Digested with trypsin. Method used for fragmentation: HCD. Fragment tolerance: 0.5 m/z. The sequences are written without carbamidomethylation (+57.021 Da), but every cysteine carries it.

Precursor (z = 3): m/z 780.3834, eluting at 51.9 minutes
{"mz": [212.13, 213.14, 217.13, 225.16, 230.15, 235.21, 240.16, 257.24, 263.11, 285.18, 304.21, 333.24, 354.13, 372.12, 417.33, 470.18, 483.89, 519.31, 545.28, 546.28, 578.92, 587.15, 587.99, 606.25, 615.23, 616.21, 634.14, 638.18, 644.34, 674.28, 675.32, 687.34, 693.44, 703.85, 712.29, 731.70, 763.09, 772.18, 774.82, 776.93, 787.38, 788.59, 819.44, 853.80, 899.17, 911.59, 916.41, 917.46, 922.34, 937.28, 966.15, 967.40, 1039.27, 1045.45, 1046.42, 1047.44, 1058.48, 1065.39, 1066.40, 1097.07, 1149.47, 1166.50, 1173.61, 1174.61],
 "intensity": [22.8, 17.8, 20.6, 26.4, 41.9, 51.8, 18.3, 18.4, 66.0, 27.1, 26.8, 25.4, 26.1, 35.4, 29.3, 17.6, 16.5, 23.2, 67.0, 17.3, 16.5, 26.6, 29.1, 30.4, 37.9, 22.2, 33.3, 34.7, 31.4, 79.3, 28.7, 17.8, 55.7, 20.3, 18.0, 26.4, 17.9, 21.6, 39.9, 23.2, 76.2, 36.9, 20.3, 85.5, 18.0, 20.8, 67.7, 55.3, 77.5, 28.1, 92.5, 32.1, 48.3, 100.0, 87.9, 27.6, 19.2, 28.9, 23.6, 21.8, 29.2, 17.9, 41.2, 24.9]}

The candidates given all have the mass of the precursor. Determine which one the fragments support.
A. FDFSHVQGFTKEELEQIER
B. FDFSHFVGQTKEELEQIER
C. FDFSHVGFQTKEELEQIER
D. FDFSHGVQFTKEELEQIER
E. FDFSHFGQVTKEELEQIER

E, FDFSHFGQVTKEELEQIER.

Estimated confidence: secure, 99%
Peaks accounted for: 263.11: b2, 304.21: y2, 417.33: y3, 483.89: b8^2, 545.28: y4, 546.28: y4+i, 587.15: y9^2, 615.23: y15^3, 634.14: b5, 674.28: y5, 675.32: y5+i, 687.34: y11^2, 712.29: b12^2, 776.93: b13^2, 787.38: y6, 853.80: y14^2, 916.41: y7, 922.34: y15^2, 1039.27: y17^2, 1045.45: y8, 1065.39: b9, 1066.40: b9+i, 1149.47: b10-NH3, 1166.50: b10, 1173.61: y9, 1174.61: y9+i